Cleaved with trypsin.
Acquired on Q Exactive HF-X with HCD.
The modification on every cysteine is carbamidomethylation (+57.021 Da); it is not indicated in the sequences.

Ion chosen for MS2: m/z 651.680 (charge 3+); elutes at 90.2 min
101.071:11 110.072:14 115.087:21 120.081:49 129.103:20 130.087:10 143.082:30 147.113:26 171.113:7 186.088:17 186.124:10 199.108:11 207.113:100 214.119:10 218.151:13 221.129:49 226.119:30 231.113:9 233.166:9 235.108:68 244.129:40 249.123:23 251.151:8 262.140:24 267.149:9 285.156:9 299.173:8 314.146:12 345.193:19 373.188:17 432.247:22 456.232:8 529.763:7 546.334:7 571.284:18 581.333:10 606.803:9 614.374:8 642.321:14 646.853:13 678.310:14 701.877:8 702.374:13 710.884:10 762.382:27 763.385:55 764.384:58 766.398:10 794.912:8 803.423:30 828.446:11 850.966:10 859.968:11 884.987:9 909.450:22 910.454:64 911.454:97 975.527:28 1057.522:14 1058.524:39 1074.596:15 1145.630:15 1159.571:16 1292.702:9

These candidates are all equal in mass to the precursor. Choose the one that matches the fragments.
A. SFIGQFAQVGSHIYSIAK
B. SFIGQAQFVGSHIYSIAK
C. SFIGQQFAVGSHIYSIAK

C = SFIGQQFAVGSHIYSIAK.

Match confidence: 99%
Peak labels: 207.11 is a(2), 235.11 is b(2), 120.08 is imm(F), 244.13 is int(VGS), 226.12 is int(VGS-18), 803.42 is y(15)^2+, 975.53 is y(9), 147.11 is y(1), 129.10 is y(1)-18, 1074.60 is y(10), 1145.63 is y(11), 110.07 is imm(H), 646.85 is y(12)^2+, 218.15 is y(2), 702.37 is y(13)-17^2+, 314.15 is int(GQQ), 101.07 is imm(Q), 859.97 is y(16)^2+, 850.97 is y(16)-18^2+, 710.88 is y(13)^2+, 130.09 is y(1)-17, 766.40 is y(14)-17^2+, 581.33 is y(5), 1292.70 is y(12), 701.88 is y(13)-18^2+, 299.17 is int(IGQ), 794.91 is y(15)-17^2+